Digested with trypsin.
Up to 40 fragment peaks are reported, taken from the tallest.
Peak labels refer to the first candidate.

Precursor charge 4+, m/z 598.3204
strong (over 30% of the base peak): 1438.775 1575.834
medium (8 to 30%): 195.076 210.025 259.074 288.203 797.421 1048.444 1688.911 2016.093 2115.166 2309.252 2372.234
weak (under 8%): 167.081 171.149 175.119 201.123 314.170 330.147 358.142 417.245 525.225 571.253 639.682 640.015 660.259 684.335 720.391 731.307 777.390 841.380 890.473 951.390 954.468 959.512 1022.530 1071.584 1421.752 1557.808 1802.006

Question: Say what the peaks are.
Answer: 1438.775 [y12], 1575.834 [y13], 259.074 [b2-NH3], 2016.093 [y17], 2115.166 [y18], 288.203 [y2], 797.421 [b7-H2O], 1688.911 [y14], 571.253 [b5-H2O], 1802.006 [y15], 175.119 [y1], 684.335 [b6-H2O], 1421.752 [y12-NH3], 417.245 [y3], 358.142 [b3-NH3], 314.170 [int VVD], 201.123 [int IS], 639.682 [y16+++], 1071.584 [y9]

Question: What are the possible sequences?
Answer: QM(+15.99)VVDILHPNRPNISKDELR (prob. 99%)

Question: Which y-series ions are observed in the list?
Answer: y1, y2, y3, y9, y12, y13, y14, y15, y16, y17 and y18.

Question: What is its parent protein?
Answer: 40S ribosomal protein S24 (SMACR_06911, A0A8S8ZZP5), residues 25 to 44.

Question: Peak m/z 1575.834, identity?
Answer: m/z 1575.834 corresponds to y13, i.e. the last 13 residues (HPNRPNISKDELR), charge 1+.